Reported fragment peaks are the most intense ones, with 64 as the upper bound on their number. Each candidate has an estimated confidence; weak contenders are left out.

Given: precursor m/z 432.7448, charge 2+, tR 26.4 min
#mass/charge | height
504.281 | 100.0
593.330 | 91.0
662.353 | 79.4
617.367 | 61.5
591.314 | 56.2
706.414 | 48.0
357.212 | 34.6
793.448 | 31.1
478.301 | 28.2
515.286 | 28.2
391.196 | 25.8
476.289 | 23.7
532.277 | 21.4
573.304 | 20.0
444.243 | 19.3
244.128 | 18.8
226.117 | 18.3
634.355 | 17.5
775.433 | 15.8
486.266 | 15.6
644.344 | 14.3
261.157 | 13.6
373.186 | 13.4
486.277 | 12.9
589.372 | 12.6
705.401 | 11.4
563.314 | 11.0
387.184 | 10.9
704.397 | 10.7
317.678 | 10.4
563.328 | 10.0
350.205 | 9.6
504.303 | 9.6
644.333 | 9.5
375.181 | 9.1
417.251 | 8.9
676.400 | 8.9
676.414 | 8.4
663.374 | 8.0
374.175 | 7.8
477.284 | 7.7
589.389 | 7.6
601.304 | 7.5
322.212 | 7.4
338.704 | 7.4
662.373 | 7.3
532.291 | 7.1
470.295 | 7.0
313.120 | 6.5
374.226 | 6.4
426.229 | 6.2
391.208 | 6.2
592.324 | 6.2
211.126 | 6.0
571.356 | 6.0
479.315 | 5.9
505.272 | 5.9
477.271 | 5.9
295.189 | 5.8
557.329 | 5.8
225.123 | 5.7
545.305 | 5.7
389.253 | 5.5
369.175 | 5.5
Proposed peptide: ASLDKFLA [0.50]; else ASLDKFIA [0.50]
These differ only by I and L, which have the same mass.
Measured neutral mass: 863.475 Da
Assignments, taking the likeliest candidate: y(3) 350.205 | LDK internal 357.212 | b(4)-18 369.175 | b(4) 387.184 | KFL internal 389.253 | DKF internal 391.196 | SLDK internal 444.243 | y(4) 478.301 | LDKF internal 504.281 | b(5) 515.286 | y(5) 593.330 | a(6) 634.355 | b(6)-18 644.344 | b(6) 662.353 | y(6) 706.414 | b(7) 775.433 | y(7) 793.448

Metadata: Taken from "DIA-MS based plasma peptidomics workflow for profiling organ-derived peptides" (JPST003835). Sample organism: Mus musculus. Conditions of this sample: material: kidney; extract: endogenous peptide extract. Prep note: protease digestion skipped. What were the spectra measured on? timsTOF HT.